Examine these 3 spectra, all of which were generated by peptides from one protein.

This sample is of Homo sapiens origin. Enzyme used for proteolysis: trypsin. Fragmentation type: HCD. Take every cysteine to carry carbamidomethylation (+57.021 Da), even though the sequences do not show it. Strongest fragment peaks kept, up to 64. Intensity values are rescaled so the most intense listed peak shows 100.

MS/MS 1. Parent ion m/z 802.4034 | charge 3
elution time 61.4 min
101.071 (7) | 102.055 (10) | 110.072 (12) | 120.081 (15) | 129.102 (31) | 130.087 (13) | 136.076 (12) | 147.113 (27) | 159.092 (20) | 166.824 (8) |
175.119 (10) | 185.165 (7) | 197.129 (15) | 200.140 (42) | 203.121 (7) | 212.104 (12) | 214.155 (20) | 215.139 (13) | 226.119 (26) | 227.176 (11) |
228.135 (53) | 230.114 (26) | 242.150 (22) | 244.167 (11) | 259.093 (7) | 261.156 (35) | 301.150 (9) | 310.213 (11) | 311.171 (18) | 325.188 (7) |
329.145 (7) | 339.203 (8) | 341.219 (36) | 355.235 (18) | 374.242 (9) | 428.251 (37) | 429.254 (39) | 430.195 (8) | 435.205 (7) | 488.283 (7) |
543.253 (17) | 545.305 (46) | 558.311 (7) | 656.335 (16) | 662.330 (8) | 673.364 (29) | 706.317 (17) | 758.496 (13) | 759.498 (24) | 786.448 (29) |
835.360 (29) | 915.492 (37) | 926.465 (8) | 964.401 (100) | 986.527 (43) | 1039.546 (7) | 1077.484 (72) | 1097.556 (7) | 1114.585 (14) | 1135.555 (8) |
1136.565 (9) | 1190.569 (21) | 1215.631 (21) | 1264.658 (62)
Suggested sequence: [+43.0058]-ERDVYEELLTQAEIQGNINK (confident)
Peak identities: 101.071 immonium Q; 102.055 immonium E; 129.102 y1-H2O+; 130.087 y1-NH3+; 136.076 immonium Y; 147.113 y1+; 197.129 internal-LT-H2O; 200.140 internal-NI-CO; 212.104 internal-TQ-H2O; 214.155 internal-IQ-CO; 215.139 internal-LT; 227.176 internal-LL; 228.135 internal-NI; 230.114 internal-TQ; 242.150 internal-IQ; 259.093 internal-EE; 261.156 y2+; 301.150 internal-TQA; 329.145 internal-QAE; 374.242 y3+; 430.195 internal-TQAE; 488.283 y4+; 543.253 b4+; 545.305 y5+; 656.335 y6-NH3+; 673.364 y6+; 706.317 b5+; 786.448 y7+; 835.360 b6+; 915.492 y8+; 964.401 b7+; 986.527 y9+; 1077.484 b8+; 1097.556 y10-NH3+; 1114.585 y10+; 1190.569 b9+; 1215.631 y11+

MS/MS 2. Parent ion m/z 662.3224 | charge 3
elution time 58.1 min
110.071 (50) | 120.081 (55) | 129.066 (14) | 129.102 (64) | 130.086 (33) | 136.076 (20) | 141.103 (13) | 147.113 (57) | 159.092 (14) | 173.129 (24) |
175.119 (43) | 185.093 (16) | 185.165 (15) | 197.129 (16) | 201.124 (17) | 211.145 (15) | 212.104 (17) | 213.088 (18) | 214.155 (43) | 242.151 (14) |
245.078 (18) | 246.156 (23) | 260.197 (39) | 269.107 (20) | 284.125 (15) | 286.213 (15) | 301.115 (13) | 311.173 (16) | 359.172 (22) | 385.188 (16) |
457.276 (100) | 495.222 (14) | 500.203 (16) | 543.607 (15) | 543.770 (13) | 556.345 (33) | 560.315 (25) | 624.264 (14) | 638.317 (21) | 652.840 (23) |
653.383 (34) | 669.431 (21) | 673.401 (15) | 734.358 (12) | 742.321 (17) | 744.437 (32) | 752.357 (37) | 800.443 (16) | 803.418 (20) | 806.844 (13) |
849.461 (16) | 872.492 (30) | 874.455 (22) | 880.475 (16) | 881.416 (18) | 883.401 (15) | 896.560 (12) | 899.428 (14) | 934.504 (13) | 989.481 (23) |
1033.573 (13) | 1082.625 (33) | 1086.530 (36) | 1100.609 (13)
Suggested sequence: [+42.0106]-DSLHEKFPDAGEDELLK (confident)
Peak identities: 110.071 immonium H; 120.081 immonium F; 129.102 y1-H2O+; 130.086 y1-NH3+; 147.113 y1+; 245.078 b2+; 260.197 y2+; 284.125 internal-PDA; 495.222 b4+; 543.770 y10++; 624.264 b5+; 742.321 b13++; 752.357 b6+; 803.418 y7+; 806.844 b14++; 874.455 y8+; 881.416 b7-H2O+; 899.428 b7+; 989.481 y9+; 1086.530 y10+

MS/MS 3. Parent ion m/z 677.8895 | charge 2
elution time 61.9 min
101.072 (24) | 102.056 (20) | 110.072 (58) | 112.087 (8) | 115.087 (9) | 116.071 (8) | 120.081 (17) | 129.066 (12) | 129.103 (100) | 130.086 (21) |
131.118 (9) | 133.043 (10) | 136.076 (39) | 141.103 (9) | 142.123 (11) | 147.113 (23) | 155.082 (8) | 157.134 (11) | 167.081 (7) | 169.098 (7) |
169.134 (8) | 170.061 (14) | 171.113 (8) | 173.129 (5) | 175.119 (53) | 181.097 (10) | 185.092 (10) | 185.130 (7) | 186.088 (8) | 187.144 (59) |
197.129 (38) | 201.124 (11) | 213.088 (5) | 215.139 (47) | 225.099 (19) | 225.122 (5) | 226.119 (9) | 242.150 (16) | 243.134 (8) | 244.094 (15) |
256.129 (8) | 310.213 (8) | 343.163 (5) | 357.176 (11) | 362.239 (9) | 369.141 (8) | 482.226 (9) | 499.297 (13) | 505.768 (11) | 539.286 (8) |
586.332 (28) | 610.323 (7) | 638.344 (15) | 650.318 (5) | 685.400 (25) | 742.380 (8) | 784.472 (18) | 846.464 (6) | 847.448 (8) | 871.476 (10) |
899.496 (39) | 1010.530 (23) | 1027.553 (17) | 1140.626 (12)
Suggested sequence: ITLQDVVSHSKK (confident)
Peak identities: 101.072 immonium Q; 110.072 immonium H; 129.103 y1-H2O+; 130.086 y1-NH3+; 147.113 y1+; 187.144 a2+; 197.129 b2-H2O+; 215.139 b2+; 225.099 internal-SH; 242.150 internal-LQ; 244.094 internal-QD; 310.213 b3-H2O+; 343.163 internal-QDV; 357.176 internal-LQD; 362.239 y3+; 499.297 y4+; 505.768 y9-NH3++; 586.332 y5+; 685.400 y6+; 784.472 y7+; 899.496 y8+; 1010.530 y9-NH3+; 1027.553 y9+

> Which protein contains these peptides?
Ras GTPase-activating-like protein IQGAP1 (IQGAP1, P46940).